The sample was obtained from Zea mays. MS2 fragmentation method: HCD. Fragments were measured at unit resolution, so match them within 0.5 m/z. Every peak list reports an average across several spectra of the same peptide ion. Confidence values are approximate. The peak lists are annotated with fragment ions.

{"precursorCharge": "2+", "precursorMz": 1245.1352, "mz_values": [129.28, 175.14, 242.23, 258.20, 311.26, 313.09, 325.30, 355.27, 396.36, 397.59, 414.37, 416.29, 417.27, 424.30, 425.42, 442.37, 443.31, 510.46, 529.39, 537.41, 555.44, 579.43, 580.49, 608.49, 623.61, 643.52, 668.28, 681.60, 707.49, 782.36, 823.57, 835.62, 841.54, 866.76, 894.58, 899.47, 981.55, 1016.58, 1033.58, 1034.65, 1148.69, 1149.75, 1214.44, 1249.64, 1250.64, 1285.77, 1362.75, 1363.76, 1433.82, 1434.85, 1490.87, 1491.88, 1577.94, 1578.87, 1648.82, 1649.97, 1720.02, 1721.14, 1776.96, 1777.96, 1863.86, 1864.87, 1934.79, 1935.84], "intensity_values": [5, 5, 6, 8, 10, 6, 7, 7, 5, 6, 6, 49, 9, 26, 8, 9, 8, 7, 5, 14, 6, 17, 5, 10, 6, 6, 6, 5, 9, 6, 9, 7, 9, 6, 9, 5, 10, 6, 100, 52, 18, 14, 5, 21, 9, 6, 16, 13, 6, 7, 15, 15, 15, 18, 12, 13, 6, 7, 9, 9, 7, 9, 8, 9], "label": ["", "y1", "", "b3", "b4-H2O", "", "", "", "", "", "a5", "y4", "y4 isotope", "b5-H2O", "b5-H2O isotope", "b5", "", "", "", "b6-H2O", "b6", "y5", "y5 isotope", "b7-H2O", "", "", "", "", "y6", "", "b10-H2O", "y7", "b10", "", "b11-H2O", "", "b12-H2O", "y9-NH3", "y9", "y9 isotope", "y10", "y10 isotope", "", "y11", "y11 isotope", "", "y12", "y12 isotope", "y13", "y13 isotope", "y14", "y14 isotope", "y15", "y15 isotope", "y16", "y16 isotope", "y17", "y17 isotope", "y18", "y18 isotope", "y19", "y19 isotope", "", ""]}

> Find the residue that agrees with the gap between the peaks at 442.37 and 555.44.
The gap amounts to 113.07; the matching residue is leucine or isoleucine (L/I) at residue mass 113.08.

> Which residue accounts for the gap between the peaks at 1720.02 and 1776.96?
Peak-to-peak difference 56.94; matches glycine (G), residue mass 57.02.

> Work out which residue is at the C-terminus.
Arginine (R).

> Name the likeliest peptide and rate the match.
TVGALIASGAASGALTDPTQQYPSGR (confidence 0.99)

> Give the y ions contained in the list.
y1, y4, y5, y6, y7, y9, y10, y11, y12, y13, y14, y15, y16, y17, y18 and y19.

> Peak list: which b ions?
b3, b5, b6 and b10.